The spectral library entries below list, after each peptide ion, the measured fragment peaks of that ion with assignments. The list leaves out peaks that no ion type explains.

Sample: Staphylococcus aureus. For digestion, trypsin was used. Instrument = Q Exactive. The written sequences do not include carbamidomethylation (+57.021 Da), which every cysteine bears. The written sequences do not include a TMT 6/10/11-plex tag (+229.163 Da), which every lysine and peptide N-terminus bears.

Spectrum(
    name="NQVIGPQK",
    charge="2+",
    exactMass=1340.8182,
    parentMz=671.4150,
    peakList=[
    (101.071, 3, "immonium Q"),
    (230.170, 100, "tag ion"),
    (316.217, 6, "a(1)"),
    (344.213, 28, "b(1)"),
    (376.276, 41, "y(1)"),
    (444.277, 15, "a(2)"),
    (472.272, 62, "b(2)"),
    (504.336, 3, "y(2)"),
    (554.313, 3, "b(3)-NH3"),
    (571.340, 68, "b(3)"),
    (601.387, 37, "y(3)"),
    (656.430, 6, "a(4)"),
    (658.408, 95, "y(4)"),
    (667.399, 3, "b(4)-NH3"),
    (684.424, 47, "b(4)"),
    (741.445, 22, "b(5)"),
    (771.492, 48, "y(5)"),
    (870.560, 15, "y(6)"),
    (981.596, 4, "y(7)-NH3"),
    (998.619, 7, "y(7)")
]
)
Confidence in the match: 0.99

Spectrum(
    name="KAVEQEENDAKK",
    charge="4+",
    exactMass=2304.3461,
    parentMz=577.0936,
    peakList=[
    (102.055, 3, "immonium E"),
    (230.170, 53, "tag ion"),
    (376.275, 22, "y(1)"),
    (429.301, 4, "int AK"),
    (559.433, 13, "a(1)"),
    (587.427, 18, "b(1)"),
    (630.469, 16, "a(2)"),
    (658.464, 29, "b(2)"),
    (729.538, 24, "a(3)"),
    (733.533, 5, "y(2)"),
    (742.389, 2, "b(9)-H2O++"),
    (757.533, 32, "b(3)"),
    (804.569, 100, "y(3)"),
    (858.580, 14, "a(4)"),
    (886.575, 43, "b(4)"),
    (919.596, 9, "y(4)"),
    (986.639, 11, "a(5)"),
    (1014.634, 25, "b(5)"),
    (1033.639, 21, "y(5)"),
    (1115.682, 10, "a(6)"),
    (1143.678, 3, "b(6)"),
    (1162.680, 18, "y(6)"),
    (1244.724, 6, "a(7)"),
    (1272.718, 24, "b(7)"),
    (1291.723, 17, "y(7)"),
    (1386.760, 10, "b(8)"),
    (1484.763, 7, "b(9)-NH3"),
    (1501.788, 58, "b(9)"),
    (1530.813, 6, "y(9)-H2O"),
    (1548.824, 22, "y(9)"),
    (1572.824, 5, "b(10)"),
    (1647.890, 8, "y(10)"),
    (1718.929, 11, "y(11)"),
    (1930.083, 7, "b(11)")
]
)
Confidence in the match: 0.99